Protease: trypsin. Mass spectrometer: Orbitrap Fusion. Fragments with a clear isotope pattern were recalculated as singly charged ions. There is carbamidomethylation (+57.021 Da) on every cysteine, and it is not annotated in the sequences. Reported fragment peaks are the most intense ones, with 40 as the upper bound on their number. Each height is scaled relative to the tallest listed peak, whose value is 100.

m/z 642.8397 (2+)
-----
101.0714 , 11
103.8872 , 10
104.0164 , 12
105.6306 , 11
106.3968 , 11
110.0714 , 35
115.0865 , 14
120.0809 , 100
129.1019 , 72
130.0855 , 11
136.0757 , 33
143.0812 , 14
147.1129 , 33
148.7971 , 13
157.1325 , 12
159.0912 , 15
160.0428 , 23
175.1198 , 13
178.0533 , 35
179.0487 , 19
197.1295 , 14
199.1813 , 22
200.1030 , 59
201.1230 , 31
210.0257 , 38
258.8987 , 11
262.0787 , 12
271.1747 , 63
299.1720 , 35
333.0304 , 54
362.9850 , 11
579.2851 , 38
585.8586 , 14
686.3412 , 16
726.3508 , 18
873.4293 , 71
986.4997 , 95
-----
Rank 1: AAGVIFFGSPYR - 99%
Calculated monoisotopic mass: 1283.6663 Da
Precursor mass error: -1.1 ppm
Peak annotations: F immonium = 120.0809; y8 = 986.4997; y7 = 873.4293; a4 = 271.1747; b3 = 200.1030; y5 = 579.2851; b4 = 299.1720; Y immonium = 136.0757; y6 = 726.3508; a2 = 115.0865; b2 = 143.0812; y1 = 175.1198